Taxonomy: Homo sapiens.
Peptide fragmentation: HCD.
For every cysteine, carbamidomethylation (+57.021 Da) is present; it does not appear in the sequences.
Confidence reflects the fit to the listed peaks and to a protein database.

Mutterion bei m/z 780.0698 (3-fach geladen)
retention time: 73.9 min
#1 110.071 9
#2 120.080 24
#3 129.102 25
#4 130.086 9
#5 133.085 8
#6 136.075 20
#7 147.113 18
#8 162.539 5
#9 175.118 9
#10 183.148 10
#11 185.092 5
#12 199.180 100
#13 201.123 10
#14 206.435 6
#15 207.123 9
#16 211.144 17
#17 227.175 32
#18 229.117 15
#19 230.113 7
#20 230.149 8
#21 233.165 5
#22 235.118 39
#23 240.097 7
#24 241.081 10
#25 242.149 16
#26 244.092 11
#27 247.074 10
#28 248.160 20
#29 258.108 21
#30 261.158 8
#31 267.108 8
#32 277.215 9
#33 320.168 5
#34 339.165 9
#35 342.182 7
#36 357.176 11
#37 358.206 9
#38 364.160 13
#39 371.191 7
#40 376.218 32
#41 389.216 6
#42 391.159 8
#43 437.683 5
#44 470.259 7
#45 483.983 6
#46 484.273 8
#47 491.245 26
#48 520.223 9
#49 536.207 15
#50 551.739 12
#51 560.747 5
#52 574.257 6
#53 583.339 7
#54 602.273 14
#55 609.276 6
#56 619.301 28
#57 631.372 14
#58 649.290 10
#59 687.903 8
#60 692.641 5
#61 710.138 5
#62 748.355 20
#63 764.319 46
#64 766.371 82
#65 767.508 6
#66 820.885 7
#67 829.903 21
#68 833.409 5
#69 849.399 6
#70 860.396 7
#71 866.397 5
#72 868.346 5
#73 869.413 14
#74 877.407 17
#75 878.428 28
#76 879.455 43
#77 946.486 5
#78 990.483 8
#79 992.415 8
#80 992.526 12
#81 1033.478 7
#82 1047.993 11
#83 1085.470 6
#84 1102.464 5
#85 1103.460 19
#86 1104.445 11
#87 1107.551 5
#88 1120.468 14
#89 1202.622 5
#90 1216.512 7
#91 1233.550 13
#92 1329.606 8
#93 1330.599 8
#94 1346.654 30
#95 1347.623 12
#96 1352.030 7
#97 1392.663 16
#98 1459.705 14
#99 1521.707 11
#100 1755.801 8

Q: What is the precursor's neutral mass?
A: The neutral mass is 2337.188 Da, from (m/z − 1.00728) × 3.

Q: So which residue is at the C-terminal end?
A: Lysine, written K.

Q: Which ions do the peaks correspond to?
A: 110.071 [imm H] | 120.080 [imm F] | 129.102 [y1-H2O] | 130.086 [y1-NH3] | 147.113 [y1] | 199.180 [a2] | 201.123 [internal EV-CO] | 207.123 [internal PH-CO] | 227.175 [b2] | 229.117 [internal EV] | 230.113 [internal GAT] | 230.149 [y2-H2O] | 233.165 [internal IF-CO] | 235.118 [internal PH] | 240.097 [internal QE-H2O] | 242.149 [internal LQ] | 244.092 [internal QD] | 248.160 [y2] | 258.108 [internal QE] | 261.158 [internal IF] | 267.108 [internal HE] | 339.165 [internal QEV-H2O] | 357.176 [internal QEV] | 358.206 [y4-H2O] | 364.160 [internal PHE] | 371.191 [internal LQE] | 376.218 [y4] | 389.216 [internal IFQ] | 391.159 [internal FQD] | 470.259 [internal LQEV] | 484.273 [b4] | 491.245 [y5] | 536.207 [internal PHEGD] | 583.339 [b5] | 602.273 [y6-NH3] | 619.301 [y6] | 649.290 [internal PHEGDL] | 748.355 [y7-H2O] | 766.371 [y7] | 829.903 [y15 2+] | 878.428 [y16 2+] | 879.455 [y8] | 1047.993 [y19-NH3 2+] | 1346.654 [b12]

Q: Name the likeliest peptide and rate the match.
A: LLQEVPHEGDLDIIFQDGATK
Posterior probability: 0.99

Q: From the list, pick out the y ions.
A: y1, y2, y4, y5, y6, y7, y8, y15 and y16.

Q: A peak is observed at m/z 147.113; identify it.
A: Peak at m/z 147.113, assigned y1: the last residue (K), charge 1+.